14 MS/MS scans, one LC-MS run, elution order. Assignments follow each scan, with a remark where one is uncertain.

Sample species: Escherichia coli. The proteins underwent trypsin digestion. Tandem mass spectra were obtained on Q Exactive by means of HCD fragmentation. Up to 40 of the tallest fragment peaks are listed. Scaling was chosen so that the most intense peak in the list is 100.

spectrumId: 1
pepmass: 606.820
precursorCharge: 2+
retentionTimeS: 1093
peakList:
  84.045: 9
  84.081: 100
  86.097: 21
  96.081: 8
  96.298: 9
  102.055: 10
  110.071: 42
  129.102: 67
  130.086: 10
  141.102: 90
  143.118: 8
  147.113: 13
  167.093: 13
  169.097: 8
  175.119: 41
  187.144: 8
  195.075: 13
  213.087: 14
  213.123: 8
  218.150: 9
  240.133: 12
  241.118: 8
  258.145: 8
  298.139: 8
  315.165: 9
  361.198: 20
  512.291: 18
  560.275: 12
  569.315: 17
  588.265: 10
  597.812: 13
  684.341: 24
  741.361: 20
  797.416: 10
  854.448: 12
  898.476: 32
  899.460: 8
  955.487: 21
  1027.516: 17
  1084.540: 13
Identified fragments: 175.119: y(1), 569.315: y(4), 684.341: y(5), 741.361: y(6), 854.448: y(7), 955.487: y(8), 1084.540: y(9), 258.145: b(2), 240.133: b(2)-H2O, 241.118: b(2)-NH3, 597.812: parent-H2O^2, 84.045: Imm-E-H2O, 84.081: Imm-K-NH3, 86.097: Imm-L/I, 102.055: Imm-E, 110.071: Imm-H
What it could be:
  KETLGDVTH(cam)R [leaning, 70%]
  KETLGD(cam)VTHR [doubtful, 5%]

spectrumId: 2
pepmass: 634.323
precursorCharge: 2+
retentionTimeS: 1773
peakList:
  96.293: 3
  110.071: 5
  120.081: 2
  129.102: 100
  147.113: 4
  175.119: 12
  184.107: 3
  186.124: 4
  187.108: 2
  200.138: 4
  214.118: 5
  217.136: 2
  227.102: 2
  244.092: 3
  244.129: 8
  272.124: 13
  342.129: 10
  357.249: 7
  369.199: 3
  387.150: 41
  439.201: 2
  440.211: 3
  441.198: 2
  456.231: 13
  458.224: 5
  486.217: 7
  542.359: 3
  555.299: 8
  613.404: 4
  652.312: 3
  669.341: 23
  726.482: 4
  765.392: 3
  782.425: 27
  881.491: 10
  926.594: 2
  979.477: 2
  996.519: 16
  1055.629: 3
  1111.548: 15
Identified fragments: 175.119: y(1), 369.199: y(3), 456.231: y(4), 555.299: y(5), 669.341: y(6), 782.425: y(7), 881.491: y(8), 996.519: y(9), 1111.548: y(10), 272.124: b(2), 387.150: b(3), 486.217: b(4), 439.201: y(4)-NH3, 652.312: y(6)-NH3, 765.392: y(7)-NH3, 129.102: a(1), 244.129: a(2), 458.224: a(4), 186.124: int(NV-CO), 187.108: int(VS), 214.118: int(NV), 110.071: Imm-H
What it could be:
  (cam)-VDDVLNVSGHR [fairly confident, 90%]
PTMs: carbamidomethylation on the N-terminus | Explained intensity: 84% | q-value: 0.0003 | Species: Escherichia coli | Residues whose order the peaks leave open: G9-H10

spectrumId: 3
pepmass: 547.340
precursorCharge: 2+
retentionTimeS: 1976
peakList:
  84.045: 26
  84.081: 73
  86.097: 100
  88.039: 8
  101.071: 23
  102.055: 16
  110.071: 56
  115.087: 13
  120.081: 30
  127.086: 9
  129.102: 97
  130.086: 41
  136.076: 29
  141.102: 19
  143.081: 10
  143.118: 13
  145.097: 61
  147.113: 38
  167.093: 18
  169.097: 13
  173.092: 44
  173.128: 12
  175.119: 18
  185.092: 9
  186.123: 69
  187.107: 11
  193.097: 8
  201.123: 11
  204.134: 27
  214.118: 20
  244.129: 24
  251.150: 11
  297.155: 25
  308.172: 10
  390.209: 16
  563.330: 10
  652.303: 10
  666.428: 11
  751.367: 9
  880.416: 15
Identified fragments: 147.113: y(1), 666.428: y(5), 173.092: b(2), 244.129: b(3), 129.102: y(1)-H2O, 130.086: y(1)-NH3, 297.155: b(4)-H2O, 145.097: a(2), 214.118: int(AAA), 84.081: Imm-K-NH3, 86.097: Imm-L/I, 110.071: Imm-H
What it could be:
  TAAALH(cam)ILVK [doubtful, 35%]

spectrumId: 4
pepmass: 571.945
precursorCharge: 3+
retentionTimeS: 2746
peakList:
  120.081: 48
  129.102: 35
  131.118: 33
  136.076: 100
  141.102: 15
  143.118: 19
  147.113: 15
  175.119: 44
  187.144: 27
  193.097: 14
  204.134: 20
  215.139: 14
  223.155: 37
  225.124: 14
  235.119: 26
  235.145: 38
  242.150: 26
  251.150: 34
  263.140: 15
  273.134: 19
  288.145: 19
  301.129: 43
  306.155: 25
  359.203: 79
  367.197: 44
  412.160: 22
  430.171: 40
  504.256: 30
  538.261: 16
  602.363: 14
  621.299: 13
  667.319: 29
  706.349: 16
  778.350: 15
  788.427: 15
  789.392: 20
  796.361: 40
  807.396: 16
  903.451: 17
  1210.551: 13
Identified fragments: 175.119: y(1), 602.363: y(4), 359.203: y(5)^2, 788.427: y(6), 903.451: y(7), 1210.551: y(9), 263.140: b(2), 235.145: a(2), 120.081: Imm-F, 136.076: Imm-Y
What it could be:
  VYLQC(cam)FDADELK(cam)R [tentative, 50%]
  VYLQC(cam)FDADE(cam)LKR [doubtful, 25%]

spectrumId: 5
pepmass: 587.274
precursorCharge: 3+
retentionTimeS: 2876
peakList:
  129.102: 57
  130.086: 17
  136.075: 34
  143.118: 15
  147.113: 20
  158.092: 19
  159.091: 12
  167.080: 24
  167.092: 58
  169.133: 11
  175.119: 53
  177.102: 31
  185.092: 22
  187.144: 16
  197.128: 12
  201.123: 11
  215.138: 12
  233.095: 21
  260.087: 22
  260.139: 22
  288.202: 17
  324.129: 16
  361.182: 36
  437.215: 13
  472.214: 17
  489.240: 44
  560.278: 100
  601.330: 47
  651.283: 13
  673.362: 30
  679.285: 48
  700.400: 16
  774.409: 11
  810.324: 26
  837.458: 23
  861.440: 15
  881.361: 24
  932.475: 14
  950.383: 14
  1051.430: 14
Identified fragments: 175.119: y(1), 361.182: y(3), 489.240: y(4), 560.278: y(5), 673.362: y(6), 774.409: y(7), 861.440: y(8), 932.475: y(9), 158.092: y(1)-NH3, 472.214: y(4)-NH3, 679.285: b(5)-H2O, 810.324: b(6)-H2O, 881.361: b(7)-H2O, 187.144: int(TL-CO), 197.128: int(TL-H2O), 215.138: int(TL)
What it could be:
  (cam)-EMLEHMASTLAQGER [tentative, 55%]
  EMLEH(cam)MASTLAQGER [doubtful, 15%]

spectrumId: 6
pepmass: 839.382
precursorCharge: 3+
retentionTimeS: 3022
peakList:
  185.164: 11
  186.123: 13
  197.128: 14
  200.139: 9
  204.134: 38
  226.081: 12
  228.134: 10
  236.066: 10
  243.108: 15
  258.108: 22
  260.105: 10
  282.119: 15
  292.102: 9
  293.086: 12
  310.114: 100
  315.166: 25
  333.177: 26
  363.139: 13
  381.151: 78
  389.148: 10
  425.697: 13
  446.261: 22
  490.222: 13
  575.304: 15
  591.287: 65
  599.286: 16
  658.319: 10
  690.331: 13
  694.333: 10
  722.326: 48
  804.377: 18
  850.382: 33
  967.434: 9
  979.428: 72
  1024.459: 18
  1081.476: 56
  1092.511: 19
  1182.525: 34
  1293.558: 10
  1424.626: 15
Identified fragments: 204.134: y(2), 333.177: y(3), 446.261: y(4), 575.304: y(5), 690.331: y(6), 804.377: y(7), 967.434: y(8), 1024.459: y(9), 1081.476: y(10), 1182.525: y(11), 1424.626: y(13), 310.114: b(2), 381.151: b(3), 591.287: b(5), 722.326: b(6), 850.382: b(7), 425.697: b(7)^2, 979.428: b(8), 490.222: b(8)^2, 1092.511: b(9), 186.123: y(2)-H2O, 315.166: y(3)-H2O, 1293.558: y(12)-NH3, 292.102: b(2)-H2O, 363.139: b(3)-H2O, 282.119: a(2), 694.333: a(6), 200.139: int(IN-CO), 228.134: int(IN), 243.108: int(NQ), 258.108: int(QE), 260.105: int(MQ), 389.148: int(MQE), 599.286: int(PLMQE)
What it could be:
  (cam)-DHAPLMQEINQTGGYNDEIEGK [leaning, 70%]

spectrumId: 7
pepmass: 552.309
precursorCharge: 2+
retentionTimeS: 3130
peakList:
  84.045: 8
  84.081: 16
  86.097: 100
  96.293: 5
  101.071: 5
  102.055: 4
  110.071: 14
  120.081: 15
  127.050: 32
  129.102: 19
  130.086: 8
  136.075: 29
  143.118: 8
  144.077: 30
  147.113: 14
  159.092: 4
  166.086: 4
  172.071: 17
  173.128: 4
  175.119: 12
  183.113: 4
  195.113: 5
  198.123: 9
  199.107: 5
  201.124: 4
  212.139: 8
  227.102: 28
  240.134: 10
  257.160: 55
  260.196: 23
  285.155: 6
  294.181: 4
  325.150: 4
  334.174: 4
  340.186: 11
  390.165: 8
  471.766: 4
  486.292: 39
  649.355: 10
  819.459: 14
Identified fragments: 147.113: y(1), 260.196: y(2), 486.292: y(4), 649.355: y(5), 819.459: y(7), 172.071: b(1), 285.155: b(2), 129.102: y(1)-H2O, 130.086: y(1)-NH3, 325.150: b(3)-NH3, 144.077: a(1), 257.160: a(2), 199.107: int(PE-CO), 227.102: int(PE), 334.174: int(GIY), 340.186: int(PEI), 390.165: int(YPE), 84.045: Imm-E-H2O, 84.081: Imm-K-NH3, 86.097: Imm-L/I, 102.055: Imm-E, 136.075: Imm-Y
What it could be:
  (cam)-NIGIYPEIK [fairly confident, 90%]
PTMs: carbamidomethylation on the N-terminus | Explained intensity: 75% | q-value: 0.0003 | Species: Escherichia coli | Residues whose order the peaks leave open: G3-I4, P6-E7

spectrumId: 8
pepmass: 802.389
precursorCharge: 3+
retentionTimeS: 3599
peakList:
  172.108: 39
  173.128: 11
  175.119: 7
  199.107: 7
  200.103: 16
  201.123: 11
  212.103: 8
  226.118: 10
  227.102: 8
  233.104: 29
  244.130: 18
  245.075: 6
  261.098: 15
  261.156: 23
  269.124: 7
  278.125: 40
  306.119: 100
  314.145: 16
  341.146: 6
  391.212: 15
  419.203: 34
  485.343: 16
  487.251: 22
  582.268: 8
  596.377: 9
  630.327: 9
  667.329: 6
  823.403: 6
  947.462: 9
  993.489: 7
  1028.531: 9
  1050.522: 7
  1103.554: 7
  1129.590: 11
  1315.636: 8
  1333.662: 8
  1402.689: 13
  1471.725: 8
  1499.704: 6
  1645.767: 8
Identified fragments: 485.343: y(4), 1028.531: y(9), 1129.590: y(10), 1315.636: y(12), 1402.689: y(13), 1645.767: y(15), 823.403: y(15)^2, 200.103: b(2), 314.145: b(4), 596.377: y(5)-NH3, 172.108: a(2), 341.146: int(DQP)
What it could be:
  (cam)-AAGGLWFGWSGETGNEDQPLKK [doubtful, 35%]

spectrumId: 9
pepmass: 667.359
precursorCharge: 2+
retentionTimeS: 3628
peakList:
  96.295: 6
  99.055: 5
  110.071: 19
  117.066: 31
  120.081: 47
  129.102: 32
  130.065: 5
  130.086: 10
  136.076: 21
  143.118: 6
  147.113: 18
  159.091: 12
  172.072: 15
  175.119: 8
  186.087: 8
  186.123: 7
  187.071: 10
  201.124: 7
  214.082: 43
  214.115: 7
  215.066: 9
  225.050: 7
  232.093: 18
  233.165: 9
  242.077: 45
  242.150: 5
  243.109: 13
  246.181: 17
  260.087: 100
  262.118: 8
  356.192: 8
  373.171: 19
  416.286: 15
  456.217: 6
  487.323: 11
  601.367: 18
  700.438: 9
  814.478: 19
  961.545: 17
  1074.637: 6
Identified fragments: 147.113: y(1), 246.181: y(2), 416.286: y(4), 487.323: y(5), 601.367: y(6), 700.438: y(7), 814.478: y(8), 961.545: y(9), 1074.637: y(10), 260.087: b(2), 373.171: b(3), 129.102: y(1)-H2O, 130.086: y(1)-NH3, 242.077: b(2)-H2O, 117.066: a(1), 232.093: a(2), 186.087: int(NA), 242.150: int(AGI), 243.109: int(NAG), 262.118: int(FN), 356.192: int(NAGI), 120.081: Imm-F
What it could be:
  (cam)-SDLFNVNAGIVK [leaning, 70%]

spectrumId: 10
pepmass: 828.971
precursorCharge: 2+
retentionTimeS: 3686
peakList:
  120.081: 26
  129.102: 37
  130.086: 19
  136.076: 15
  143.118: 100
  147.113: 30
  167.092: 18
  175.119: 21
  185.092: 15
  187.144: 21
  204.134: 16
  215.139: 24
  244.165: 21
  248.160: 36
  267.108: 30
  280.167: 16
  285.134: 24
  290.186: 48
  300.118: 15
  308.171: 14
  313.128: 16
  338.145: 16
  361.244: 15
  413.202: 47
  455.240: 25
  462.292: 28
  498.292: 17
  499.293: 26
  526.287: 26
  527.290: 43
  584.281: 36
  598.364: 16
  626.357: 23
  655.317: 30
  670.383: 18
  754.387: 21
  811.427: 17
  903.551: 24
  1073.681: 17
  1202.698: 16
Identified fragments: 147.113: y(1), 248.160: y(2), 361.244: y(3), 462.292: y(4), 903.551: y(9), 1202.698: y(12), 670.383: y(13)^2, 455.240: b(3), 584.281: b(4), 655.317: b(5), 754.387: b(6), 129.102: y(1)-H2O, 130.086: y(1)-NH3, 143.118: a(1), 290.186: a(2), 187.144: int(LT-CO), 215.139: int(LT), 267.108: int(HE), 285.134: int(FH), 338.145: int(HEA), 120.081: Imm-F
What it could be:
  (cam)-LFHEAVGLTGITLTK [tentative, 60%]

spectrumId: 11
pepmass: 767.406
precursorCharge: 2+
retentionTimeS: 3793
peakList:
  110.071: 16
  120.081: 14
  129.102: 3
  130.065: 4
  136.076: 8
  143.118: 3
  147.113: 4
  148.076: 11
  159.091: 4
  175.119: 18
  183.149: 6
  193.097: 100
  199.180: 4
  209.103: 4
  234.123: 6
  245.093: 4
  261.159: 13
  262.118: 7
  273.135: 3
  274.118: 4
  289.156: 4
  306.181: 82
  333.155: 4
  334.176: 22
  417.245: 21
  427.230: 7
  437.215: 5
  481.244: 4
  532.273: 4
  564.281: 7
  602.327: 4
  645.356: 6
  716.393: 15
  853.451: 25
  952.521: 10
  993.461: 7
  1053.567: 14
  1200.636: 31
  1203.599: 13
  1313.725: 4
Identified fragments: 175.119: y(1), 417.245: y(3), 532.273: y(4), 645.356: y(5), 716.393: y(6), 853.451: y(7), 427.230: y(7)^2, 952.521: y(8), 1053.567: y(9), 1200.636: y(10), 1313.725: y(11), 334.176: b(2), 481.244: b(3), 564.281: b(4)-H2O, 193.097: a(1), 306.181: a(2), 209.103: int(HA), 261.159: int(IF), 437.215: int(HALD), 110.071: Imm-H, 120.081: Imm-F, 136.076: Imm-Y
What it could be:
  (cam)-YIFTVHALDIER [fairly confident, 85%]
PTMs: carbamidomethylation on the N-terminus | Explained intensity: 82% | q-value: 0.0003 | Species: Escherichia coli | Residues whose order the peaks leave open: I10-E11

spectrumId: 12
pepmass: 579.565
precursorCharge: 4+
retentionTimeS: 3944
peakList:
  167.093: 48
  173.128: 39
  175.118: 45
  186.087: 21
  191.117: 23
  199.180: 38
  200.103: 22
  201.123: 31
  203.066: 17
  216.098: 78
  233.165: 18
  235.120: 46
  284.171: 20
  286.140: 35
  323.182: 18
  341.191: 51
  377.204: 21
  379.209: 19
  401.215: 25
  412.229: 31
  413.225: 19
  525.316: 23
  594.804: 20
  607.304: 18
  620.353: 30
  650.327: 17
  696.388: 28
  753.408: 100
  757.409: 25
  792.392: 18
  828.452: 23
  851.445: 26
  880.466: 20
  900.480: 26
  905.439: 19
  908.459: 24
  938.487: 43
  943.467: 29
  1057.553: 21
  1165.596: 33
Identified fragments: 341.191: y(2), 412.229: y(3), 525.316: y(4), 753.408: y(6), 377.204: y(6)^2, 938.487: y(8), 216.098: b(2), 880.466: b(8), 1165.596: b(11), 323.182: y(2)-H2O, 792.392: b(7)-NH3, 286.140: int(IGD), 379.209: int(LAH(cam)), 607.304: int(PMLAH(cam))
What it could be:
  TNVPHIFAIGDIVGQPMLAH(cam)K [tentative, 40%]

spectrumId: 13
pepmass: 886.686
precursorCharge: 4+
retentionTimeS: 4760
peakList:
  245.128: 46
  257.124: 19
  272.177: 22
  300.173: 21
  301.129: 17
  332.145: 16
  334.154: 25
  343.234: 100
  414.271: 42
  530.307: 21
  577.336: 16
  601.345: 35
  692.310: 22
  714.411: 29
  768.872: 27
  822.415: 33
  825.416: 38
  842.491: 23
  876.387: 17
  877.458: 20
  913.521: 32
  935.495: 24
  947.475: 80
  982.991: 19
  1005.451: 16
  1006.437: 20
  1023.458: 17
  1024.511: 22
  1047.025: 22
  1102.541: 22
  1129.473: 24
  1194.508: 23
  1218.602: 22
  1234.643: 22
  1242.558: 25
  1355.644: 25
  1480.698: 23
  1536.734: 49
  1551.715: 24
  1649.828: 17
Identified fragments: 343.234: y(3), 414.271: y(4), 577.336: y(5), 877.458: y(7), 1024.511: y(8), 1218.602: y(10), 1536.734: y(14), 768.872: y(14)^2, 1649.828: y(15), 825.416: y(15)^2, 947.475: y(17)^2, 982.991: y(18)^2, 1047.025: y(20)^2, 332.145: b(3), 876.387: b(7), 1023.458: b(8), 1102.541: y(21)-NH3^2, 1005.451: b(8)-H2O, 1006.437: b(8)-NH3, 245.128: int(PF), 257.124: int(QGA), 272.177: int(WL-CO), 300.173: int(WL), 301.129: int(NW), 334.154: int(FW)
What it could be:
  TETMNWLFWLQGAAPFLGGGFGHFYHYAPVK via the M+1 peak [fairly confident, 90%]
PTMs: none | Explained intensity: 65% | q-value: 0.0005 | Species: Escherichia coli | Residues whose order the peaks leave open: T1-T3, M4-L7, W9-Q11, G12-A13, P15-F16, G18-F21, G22-H23, Y25-H26, P29-K31

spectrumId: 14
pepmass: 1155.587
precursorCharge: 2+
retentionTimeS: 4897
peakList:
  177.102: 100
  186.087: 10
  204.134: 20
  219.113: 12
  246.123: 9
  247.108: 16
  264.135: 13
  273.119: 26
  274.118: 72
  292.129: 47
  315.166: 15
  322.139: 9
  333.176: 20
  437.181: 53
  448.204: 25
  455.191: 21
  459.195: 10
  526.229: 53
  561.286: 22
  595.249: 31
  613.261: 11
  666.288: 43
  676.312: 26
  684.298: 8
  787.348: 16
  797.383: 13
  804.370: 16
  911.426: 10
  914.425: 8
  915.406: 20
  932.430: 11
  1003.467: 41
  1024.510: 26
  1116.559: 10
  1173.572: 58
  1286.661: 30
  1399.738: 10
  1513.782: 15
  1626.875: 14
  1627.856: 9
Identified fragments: 204.134: y(2), 333.176: y(3), 448.204: y(4), 561.286: y(5), 676.312: y(6), 804.370: y(7), 932.430: y(8), 1003.467: y(9), 1116.559: y(10), 1173.572: y(11), 1286.661: y(12), 1399.738: y(13), 1513.782: y(14), 1626.875: y(15), 292.129: b(2), 455.191: b(3), 526.229: b(4), 613.261: b(5), 684.298: b(6), 797.383: b(7), 911.426: b(8), 1024.510: b(9), 315.166: y(3)-H2O, 787.348: y(7)-NH3, 914.425: y(8)-H2O, 915.406: y(8)-NH3, 274.118: b(2)-H2O, 437.181: b(3)-H2O, 595.249: b(5)-H2O, 666.288: b(6)-H2O, 177.102: a(1), 264.135: a(2), 322.139: int(SYA)
What it could be:
  (cam)-FSYASALNLLGLAQQDLDEGK [leaning, 75%]